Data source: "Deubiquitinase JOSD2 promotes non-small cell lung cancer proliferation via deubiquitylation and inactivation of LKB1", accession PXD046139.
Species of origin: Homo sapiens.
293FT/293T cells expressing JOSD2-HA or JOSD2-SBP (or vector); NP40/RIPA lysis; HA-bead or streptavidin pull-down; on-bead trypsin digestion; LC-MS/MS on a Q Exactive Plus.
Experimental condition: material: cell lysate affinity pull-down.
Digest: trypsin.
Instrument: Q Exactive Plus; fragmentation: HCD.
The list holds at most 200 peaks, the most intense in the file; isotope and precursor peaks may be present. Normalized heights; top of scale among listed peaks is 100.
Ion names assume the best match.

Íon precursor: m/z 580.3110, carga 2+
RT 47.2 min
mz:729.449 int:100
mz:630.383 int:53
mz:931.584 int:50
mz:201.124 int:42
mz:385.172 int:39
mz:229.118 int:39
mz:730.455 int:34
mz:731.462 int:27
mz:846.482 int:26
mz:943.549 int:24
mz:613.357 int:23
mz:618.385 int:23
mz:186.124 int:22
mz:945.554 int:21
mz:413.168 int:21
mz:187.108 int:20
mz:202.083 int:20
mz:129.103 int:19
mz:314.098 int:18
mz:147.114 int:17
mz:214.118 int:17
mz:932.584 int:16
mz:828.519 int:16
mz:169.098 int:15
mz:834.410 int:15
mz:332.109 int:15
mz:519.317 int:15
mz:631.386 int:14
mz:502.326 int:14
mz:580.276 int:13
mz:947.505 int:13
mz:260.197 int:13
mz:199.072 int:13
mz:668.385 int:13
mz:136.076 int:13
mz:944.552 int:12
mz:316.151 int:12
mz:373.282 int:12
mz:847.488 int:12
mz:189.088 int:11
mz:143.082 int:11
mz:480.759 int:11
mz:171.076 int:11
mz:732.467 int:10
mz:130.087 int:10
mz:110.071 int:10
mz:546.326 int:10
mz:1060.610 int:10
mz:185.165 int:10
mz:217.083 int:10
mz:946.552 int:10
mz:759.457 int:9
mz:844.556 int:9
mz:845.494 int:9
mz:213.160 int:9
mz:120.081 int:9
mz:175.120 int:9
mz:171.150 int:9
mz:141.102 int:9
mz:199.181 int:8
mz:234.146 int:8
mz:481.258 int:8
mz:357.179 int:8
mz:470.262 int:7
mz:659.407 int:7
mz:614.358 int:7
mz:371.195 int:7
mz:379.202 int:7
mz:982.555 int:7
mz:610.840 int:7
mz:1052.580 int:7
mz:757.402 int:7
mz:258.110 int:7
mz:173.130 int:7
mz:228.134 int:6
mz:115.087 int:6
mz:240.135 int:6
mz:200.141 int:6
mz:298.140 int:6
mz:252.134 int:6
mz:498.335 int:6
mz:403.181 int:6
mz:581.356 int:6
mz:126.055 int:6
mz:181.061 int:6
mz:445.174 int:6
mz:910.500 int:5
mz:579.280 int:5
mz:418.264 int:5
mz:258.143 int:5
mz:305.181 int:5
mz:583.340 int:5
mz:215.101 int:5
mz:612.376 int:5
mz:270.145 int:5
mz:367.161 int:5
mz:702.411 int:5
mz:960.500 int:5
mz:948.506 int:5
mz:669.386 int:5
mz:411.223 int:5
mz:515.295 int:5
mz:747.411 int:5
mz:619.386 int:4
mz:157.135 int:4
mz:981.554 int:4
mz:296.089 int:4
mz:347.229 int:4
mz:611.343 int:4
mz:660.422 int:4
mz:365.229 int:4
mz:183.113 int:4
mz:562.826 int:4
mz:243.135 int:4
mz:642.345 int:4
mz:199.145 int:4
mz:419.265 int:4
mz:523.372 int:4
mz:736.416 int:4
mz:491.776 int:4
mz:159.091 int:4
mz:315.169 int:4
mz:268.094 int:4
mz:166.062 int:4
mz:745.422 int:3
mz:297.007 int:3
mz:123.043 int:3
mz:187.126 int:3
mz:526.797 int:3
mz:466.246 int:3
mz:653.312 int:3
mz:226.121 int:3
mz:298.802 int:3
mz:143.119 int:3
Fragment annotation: 129.103 y1-H2O, 130.087 y1-NH3, 147.114 y1, 189.088 a2, 199.072 b2-H2O, 217.083 b2, 260.197 y2, 314.098 b3-H2O, 332.109 b3, 357.179 internal VQE, 365.229 y6^2+, 371.195 internal QEL, 373.282 y3, 413.168 b4-H2O, 470.262 internal VQEL, 502.326 y4, 612.376 y5-H2O, 613.357 y5-NH3, 614.358 y5-NH3 M+1, 630.383 y5, 631.386 y5 M+1, 729.449 y6, 730.455 y6 M+1, 731.462 y6 M+2, 732.467 y6 M+3, 828.519 y7, 943.549 y8, 944.552 y8 M+1
Peptide candidates: {"ESDVVQELLK": 0.90}
PTMs: none; Formula: C50H86N12O19; Matched intensity: 36%; Backbone bonds with an ion: 8 of 9; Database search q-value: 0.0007; Protein's organism: Homo sapiens; Neutral mass: 1158.607 Da